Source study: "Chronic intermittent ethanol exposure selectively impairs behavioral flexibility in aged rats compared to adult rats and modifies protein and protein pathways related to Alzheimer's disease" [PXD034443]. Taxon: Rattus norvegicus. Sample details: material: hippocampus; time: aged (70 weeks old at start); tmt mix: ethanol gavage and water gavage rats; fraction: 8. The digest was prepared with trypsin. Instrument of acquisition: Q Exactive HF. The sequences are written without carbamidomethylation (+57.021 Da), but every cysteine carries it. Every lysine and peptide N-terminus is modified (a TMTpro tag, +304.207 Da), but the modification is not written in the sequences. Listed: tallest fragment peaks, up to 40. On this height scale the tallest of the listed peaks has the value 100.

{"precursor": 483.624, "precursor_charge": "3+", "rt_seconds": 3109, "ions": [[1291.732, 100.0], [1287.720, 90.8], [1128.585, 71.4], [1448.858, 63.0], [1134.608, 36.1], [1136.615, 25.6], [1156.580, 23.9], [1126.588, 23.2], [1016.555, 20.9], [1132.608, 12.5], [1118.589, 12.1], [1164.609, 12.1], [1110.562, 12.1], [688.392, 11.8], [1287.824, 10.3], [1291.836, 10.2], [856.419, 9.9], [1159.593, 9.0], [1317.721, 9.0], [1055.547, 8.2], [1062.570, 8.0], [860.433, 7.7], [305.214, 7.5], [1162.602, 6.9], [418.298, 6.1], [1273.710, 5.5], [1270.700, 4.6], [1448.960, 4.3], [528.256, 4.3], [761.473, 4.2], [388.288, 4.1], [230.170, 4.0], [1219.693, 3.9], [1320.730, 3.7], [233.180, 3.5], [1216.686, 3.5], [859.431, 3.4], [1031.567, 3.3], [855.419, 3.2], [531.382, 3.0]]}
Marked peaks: no ion series assigned
Rank 1: not identified
Precursor neutral mass: 1447.850 Da